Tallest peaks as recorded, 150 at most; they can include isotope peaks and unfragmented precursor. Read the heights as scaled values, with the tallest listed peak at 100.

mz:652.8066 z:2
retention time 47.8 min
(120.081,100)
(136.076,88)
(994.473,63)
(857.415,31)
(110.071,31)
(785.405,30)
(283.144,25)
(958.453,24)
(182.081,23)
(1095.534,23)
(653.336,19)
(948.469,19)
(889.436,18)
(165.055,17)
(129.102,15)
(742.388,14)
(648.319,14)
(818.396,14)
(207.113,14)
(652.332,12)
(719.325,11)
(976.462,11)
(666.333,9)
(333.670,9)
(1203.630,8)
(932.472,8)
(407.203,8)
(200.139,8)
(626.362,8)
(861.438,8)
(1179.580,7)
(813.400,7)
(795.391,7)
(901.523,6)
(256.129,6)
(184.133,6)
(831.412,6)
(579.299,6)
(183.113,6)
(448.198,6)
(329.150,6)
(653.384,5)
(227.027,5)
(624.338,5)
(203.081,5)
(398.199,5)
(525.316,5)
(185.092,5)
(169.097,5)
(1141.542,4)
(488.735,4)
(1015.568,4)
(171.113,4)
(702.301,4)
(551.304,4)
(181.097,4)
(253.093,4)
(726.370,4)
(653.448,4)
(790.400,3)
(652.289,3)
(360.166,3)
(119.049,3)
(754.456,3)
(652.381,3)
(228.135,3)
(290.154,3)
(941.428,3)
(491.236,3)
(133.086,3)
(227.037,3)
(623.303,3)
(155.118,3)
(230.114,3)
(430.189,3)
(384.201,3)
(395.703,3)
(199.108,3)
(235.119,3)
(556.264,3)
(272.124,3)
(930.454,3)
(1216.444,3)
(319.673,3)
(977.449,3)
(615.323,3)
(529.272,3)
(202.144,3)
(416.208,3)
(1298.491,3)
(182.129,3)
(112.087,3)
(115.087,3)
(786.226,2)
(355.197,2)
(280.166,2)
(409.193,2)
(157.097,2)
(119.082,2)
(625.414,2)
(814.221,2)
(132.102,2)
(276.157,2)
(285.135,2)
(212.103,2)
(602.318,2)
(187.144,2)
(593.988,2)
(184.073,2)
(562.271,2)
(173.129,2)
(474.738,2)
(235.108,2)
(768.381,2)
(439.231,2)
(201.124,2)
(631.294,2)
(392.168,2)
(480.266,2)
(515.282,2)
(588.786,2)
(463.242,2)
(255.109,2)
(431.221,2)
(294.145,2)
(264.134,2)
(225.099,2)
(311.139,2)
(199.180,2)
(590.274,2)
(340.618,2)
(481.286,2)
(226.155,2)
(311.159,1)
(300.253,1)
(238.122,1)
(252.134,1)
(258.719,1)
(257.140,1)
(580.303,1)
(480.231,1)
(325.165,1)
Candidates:
1) YFHDRVASFY (0.99)
Modified residues: none
Monoisotopic mass: 1303.5986 Da
Mass error: +0.1 ppm
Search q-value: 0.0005
Protein match: GATOR2 complex protein MIOS (MIOS, Q9NXC5)
Location: 235-244
Fragment assignments: 120.081 is F immonium | 136.076 is Y immonium | 994.473 is y8 | 857.415 is y7 | 110.071 is H immonium | 283.144 is a2 | 958.453 is b8-H2O | 182.081 is y1 | 948.469 is a8 | 889.436 is b7 | 742.388 is y6 | 818.396 is b6 | 207.113 is int SF-CO | 719.325 is b5 | 976.462 is b8 | 861.438 is a7 | 448.198 is b3 | 329.150 is y2 | 1141.542 is y9 | 488.735 is b8^2+ | 171.113 is int VA | 702.301 is b5-NH3 | 253.093 is int HD | 790.400 is a6 | 360.166 is b5^2+ | 430.189 is b3-H2O | 556.264 is int FHDR | 977.449 is y8-NH3 | 112.087 is R-NH3 immonium | 409.193 is int HDR | 285.135 is int FH | 562.271 is b9^2+ | 235.108 is int SF | 225.099 is int HD-CO | 311.139 is b2 | 257.140 is int FH-CO

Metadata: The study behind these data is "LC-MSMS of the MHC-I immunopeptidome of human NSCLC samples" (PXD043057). Sample: Homo sapiens. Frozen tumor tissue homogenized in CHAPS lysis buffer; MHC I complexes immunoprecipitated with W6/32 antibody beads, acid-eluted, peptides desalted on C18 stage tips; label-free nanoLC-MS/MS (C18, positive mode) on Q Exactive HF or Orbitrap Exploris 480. The sample: material: lung tumor tissue; clinical group: non-small cell lung carcinoma; extract: MHC class I immunoprecipitation (W6/32), eluted peptides. Note that the peptides were measured with no protease digestion.